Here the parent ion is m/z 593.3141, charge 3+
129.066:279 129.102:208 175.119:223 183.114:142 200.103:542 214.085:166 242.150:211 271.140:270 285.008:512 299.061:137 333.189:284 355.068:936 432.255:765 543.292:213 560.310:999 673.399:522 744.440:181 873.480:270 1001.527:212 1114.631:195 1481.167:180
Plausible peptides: {"GAAAVFM[Oxidation]LGAEAIQVGTR": "99%"}
PTMs: oxidation on M7
Monoisotopic mass: 1776.9193 Da
Precursor mass error: +0.7 ppm
Share of listed intensity explained: 69%
Bonds covered: 12 of 17
Protein's organism: Streptococcus mutans
Order not fixed by the main ion series: G1-A2, V5-M7, G9-A10, G16-T17
Matched peaks:
mz,ion
129.066,b2
175.119,y1
200.103,b3
242.150,IQ internal
271.140,b4
333.189,y3
432.255,y4
543.292,y5-NH3
560.310,y5
673.399,y6
744.440,y7
873.480,y8
1001.527,y10
1114.631,y11

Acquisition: In terms of species, the sample is from Streptococcus mutans serotype C. Recorded for this sample: material: cytoplasmic membrane; medium: Terleckyj defined medium; genotype: sfp deletion. Digestion was done with trypsin. Spectra from Q Exactive HF.